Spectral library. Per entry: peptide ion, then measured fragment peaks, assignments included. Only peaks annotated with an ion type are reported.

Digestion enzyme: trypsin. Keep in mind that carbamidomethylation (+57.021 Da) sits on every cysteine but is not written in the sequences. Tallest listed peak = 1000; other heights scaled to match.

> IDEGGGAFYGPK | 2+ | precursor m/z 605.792
84.045, 14 Imm-E-H2O
84.081, 62 Imm-K-NH3
86.097, 1000 Imm-L/I
102.055, 57 Imm-E
120.081, 367 Imm-F
129.102, 57 y1-H2O
130.086, 33 y1-NH3
136.076, 33 Imm-Y
147.113, 60 y1
201.124, 156 a2
217.082, 57 int(DE-CO)
229.118, 234 b2
244.165, 59 y2
245.077, 58 int(DE)
301.187, 179 y3
302.097, 15 int(DEG)
464.251, 105 y4
611.320, 76 y5
682.351, 46 y6
739.378, 56 y7
796.399, 82 y8
853.423, 178 y9
964.447, 19 y10-H2O
982.464, 95 y10
1097.488, 130 y11
Match confidence: 99%

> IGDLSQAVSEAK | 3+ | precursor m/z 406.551
86.096, 1000 Imm-L/I
88.039, 29 Imm-D
101.071, 136 Imm-Q
101.107, 18 Imm-K
102.055, 58 Imm-E
129.102, 276 y1-H2O
130.087, 104 y1-NH3
143.118, 70 a2
147.113, 180 y1
171.113, 24 b2
200.139, 22 y2-H2O
201.123, 68 y2-NH3
217.082, 26 int(SE)
218.150, 210 y2
286.139, 142 b3
329.183, 61 y3-H2O
434.226, 174 y4
533.293, 56 y5
604.330, 68 y6
Match confidence: 99%